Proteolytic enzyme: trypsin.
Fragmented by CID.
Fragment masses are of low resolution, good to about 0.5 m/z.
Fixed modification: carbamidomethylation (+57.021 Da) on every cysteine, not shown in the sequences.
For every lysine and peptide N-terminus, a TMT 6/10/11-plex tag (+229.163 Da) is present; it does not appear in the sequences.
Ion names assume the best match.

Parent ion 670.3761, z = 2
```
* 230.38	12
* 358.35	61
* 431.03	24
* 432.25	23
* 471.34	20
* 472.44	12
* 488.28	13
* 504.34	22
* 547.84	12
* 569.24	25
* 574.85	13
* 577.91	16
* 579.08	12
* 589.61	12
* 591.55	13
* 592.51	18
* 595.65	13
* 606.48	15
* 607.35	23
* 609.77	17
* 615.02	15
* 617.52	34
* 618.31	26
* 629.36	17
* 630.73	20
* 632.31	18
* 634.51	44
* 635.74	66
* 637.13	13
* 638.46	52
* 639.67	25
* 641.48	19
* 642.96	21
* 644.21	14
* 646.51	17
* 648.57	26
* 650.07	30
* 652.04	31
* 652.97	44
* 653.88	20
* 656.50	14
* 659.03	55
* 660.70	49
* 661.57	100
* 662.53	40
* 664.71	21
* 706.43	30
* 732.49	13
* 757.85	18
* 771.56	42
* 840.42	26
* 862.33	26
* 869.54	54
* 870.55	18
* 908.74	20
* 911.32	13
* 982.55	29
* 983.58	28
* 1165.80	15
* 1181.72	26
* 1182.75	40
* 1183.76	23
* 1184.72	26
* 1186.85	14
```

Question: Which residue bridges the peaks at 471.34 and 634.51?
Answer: Difference 163.17, in line with tyrosine (Y) (residue mass 163.06).

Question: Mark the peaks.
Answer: 358.35 b1; 471.34 b2; 606.48 a3; 617.52 b3-NH3; 634.51 b3; 661.57 p-H2O++; 706.43 y6; 771.56 b4; 869.54 y7; 870.55 y7 M+1; 982.55 y8; 1165.80 b8

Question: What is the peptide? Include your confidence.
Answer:
1. QIYHHVTGR (firm)

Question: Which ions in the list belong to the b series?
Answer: b1, b2, b3, b4 and b8.

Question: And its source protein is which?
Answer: Deoxyribose-phosphate aldolase (DERA, Q9Y315), residues 300 to 308.

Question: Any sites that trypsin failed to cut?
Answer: Missed sites: 0.